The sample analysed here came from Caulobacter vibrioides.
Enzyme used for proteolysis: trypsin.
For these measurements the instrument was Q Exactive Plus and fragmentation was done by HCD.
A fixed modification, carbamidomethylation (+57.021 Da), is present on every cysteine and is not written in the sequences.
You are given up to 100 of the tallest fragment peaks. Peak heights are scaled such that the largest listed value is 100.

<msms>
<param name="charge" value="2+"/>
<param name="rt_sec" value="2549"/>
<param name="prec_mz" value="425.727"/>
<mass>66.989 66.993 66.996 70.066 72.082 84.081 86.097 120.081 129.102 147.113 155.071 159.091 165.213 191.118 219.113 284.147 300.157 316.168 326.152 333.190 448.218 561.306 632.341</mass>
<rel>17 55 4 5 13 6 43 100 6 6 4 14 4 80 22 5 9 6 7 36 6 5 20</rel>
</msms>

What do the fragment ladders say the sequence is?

The precursor at m/z 425.727 with charge 2+ has a neutral mass of 849.439 Da.

Start at 19.018 (water plus a proton) and follow the y series from the C-terminus:
y1 147.113: +128.095 = K
y2 333.190: +186.077 = W
y3 448.218: +115.028 = D
y4 561.306: +113.088 = L/I
y5 632.341: +71.035 = A
Between the last y ion and the whole peptide (MH+): 218.11 = possibly A + F (order not shown)

What the steps support is <218.11>ALDWK; they leave the rest open. Each L may be isoleucine.

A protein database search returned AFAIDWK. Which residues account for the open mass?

AF weighs 218.106, for the gap of 218.11.
The peptide's calculated mass is 849.438 Da.

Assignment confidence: 99%
Peak assignments:
ion	m/z
y1	147.11
y2	333.19
y3	448.22
y4	561.31
y5	632.34
b2	219.11
y1-H2O	129.10
y2-NH3	316.17
a2	191.12
internal AID	300.16
Imm-K-NH3	84.08
Imm-L/I	86.10
Imm-F	120.08
Imm-W	159.09